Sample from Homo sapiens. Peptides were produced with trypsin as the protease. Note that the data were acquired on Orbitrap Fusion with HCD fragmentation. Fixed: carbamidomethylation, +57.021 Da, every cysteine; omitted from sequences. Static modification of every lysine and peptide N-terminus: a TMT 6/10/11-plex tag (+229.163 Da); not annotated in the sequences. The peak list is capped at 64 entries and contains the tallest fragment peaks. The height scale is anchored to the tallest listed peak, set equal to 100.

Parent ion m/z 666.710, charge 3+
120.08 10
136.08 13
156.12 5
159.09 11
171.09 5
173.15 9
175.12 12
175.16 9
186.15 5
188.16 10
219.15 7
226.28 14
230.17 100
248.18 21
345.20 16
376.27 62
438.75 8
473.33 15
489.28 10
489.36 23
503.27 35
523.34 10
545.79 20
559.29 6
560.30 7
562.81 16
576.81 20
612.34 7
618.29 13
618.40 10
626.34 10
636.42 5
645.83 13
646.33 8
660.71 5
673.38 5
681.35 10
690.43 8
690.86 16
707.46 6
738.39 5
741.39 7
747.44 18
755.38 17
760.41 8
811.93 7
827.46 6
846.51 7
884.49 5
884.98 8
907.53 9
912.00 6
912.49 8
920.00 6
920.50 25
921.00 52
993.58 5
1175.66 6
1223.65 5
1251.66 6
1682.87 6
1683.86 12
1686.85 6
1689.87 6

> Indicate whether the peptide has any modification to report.
The answer is no.

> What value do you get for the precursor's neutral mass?
That works out to 1997.108 Da: (m/z − 1.00728) × 3.

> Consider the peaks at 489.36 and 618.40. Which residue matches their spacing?
The gap amounts to 129.04; the matching residue is glutamate (E) at residue mass 129.04.

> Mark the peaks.
m/z 376.27: y1+
m/z 489.36: y2+
m/z 618.40: y3+
m/z 846.51: y5+
m/z 993.58: y6+
m/z 747.44: b2+
m/z 438.75: b3++
m/z 503.27: b4++
m/z 576.81: b5++
m/z 1251.66: b6+
m/z 626.34: b6++
m/z 690.86: b7++
m/z 755.38: b8++
m/z 811.93: b9++
m/z 660.71: precursor-H2O+++
m/z 120.08: imm(F)
m/z 230.17: tag ion

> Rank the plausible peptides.
1. CKEEFVEEIK (prob. 99%)

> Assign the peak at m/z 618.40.
Peak at m/z 618.40, assigned y3+: the last 3 residues (EIK), charge 1+.